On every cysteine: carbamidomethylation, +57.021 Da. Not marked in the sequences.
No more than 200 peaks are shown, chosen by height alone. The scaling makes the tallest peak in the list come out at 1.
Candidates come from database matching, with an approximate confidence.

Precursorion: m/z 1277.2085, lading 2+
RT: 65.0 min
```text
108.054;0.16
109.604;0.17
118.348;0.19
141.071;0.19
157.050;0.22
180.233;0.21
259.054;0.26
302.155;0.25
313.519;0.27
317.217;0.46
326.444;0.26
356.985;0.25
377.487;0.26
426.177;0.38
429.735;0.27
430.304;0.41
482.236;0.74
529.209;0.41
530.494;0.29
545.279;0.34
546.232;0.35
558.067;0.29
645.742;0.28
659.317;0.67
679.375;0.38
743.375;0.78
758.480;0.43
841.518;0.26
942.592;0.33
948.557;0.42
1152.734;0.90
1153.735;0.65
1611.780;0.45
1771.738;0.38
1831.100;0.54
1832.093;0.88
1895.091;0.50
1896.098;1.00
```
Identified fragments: 1896.098 y20 isotope; 1152.734 y12; 1832.093 y20-CH4SO isotope; 482.236 b6-CH4SO; 659.317 b7; 1153.735 y12 isotope; 1831.100 y20-CH4SO; 1895.091 y20; 317.217 y3; 758.480 y8; 430.304 y4; 529.209 b6-NH3; 546.232 b6; 942.592 y10
Call: NAM[Oxidation]GVGIPGTGM[Oxidation]IGLPIAISLGALIGK
Estimated probability: 90%
Modifications: oxidation on M3 and oxidation on M12; Calculated mass: 2552.4070 Da; Precursor error: -1.8 ppm; Measured neutral mass: 2552.402 Da; Order not shown by the fragments: N1-G6, P8-L15, P16-I17, A18-I19, S20-A23, I25-K27

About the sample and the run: Derived from Prevotella intermedia ATCC 25611 = DSM 20706. Sample details: strain: ATCC 25611. Proteolysis was carried out with trypsin. MS instrument: Orbitrap Fusion Lumos.